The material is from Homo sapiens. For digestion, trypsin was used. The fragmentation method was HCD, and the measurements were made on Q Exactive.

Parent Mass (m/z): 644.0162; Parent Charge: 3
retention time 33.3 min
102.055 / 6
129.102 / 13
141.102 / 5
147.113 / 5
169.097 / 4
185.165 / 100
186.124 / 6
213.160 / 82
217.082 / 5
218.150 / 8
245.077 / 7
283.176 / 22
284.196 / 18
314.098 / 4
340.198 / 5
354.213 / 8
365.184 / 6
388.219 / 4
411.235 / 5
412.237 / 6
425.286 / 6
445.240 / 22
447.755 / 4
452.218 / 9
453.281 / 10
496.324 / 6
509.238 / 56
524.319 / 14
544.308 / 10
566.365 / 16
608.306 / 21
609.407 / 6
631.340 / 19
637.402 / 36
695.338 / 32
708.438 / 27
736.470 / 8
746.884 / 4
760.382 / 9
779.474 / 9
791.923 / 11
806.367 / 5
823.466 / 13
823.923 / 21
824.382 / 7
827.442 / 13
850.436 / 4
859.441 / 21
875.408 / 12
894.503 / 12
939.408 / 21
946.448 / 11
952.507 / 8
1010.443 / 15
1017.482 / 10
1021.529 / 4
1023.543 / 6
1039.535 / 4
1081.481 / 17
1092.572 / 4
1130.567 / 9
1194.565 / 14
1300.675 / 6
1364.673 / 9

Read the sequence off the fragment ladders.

Given a precursor m/z of 644.0162 and a charge of 3+, the neutral mass equals 1929.027 Da.

y series read C-terminus first; origin at water plus a proton (19.018):
y1 147.113: +128.095 = K
y2 218.150: +71.037 = A
y3 365.184: +147.034 = M(+15.99)
y4 452.218: +87.034 = S
y5 509.238: +57.020 = G
y6 608.306: +99.068 = V
y7 695.338: +87.032 = S
y8 824.382: +129.044 = E
y9 939.408: +115.026 = D
y10 1010.443: +71.035 = A
y11 1081.481: +71.038 = A
y12 1194.565: +113.084 = L/I
y14 1364.673: +170.108 = perhaps A + V, or G + L/I (order unknown)
Subtract the last y ion from the whole peptide (MH+): 565.36 = an open gap

From the N-terminus, the b series, with one proton (1.007) as its origin:
b2 213.160: +212.153 = perhaps L/I + V (order unknown)
b3 284.196: +71.036 = A
b ion 566.365: +282.169 = an open gap
b ion 736.470: +170.105 = perhaps A + V, or G + L/I (order unknown)

The steps fix {212.153}A{282.169}{170.105}LAADESVGSM[+15.9949]AK, where a mass stands for residues that they leave open. I and L are not distinguished.

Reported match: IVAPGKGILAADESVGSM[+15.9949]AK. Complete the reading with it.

212.153: IV, 212.152 by calculation
282.169: PGK, 282.169 by calculation
170.105: GI, 170.106 by calculation
Whole peptide: calculated 1929.024 Da, measured 1929.027.

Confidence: 0.99
Annotated peaks:
102.06,imm(E)
129.10,y1-H2O
141.10,internal-AP-CO
147.11,y1
169.10,internal-AP
185.17,a2
186.12,internal-GK
213.16,b2
217.08,internal-ES
218.15,y2
245.08,internal-DE
283.18,internal-PGK
284.20,b3
340.20,internal-PGKG
354.21,internal-APGK
365.18,y3
388.22,y4-CH4SO
445.24,y5-CH4SO
452.22,y4
453.28,internal-PGKGI
509.24,y5
544.31,y6-CH4SO
566.37,b6
608.31,y6
631.34,y7-CH4SO
695.34,y7
736.47,b8
746.88,y15 2+
760.38,y8-CH4SO
791.92,y17-CH4SO 2+
806.37,y8-H2O
823.92,y17 2+
824.38,y8
827.44,y18-CH4SO 2+
850.44,y18-H2O 2+
859.44,y18 2+
875.41,y9-CH4SO
939.41,y9
946.45,y10-CH4SO
1010.44,y10
1017.48,y11-CH4SO
1081.48,y11
1130.57,y12-CH4SO
1194.57,y12
1300.68,y14-CH4SO
1364.67,y14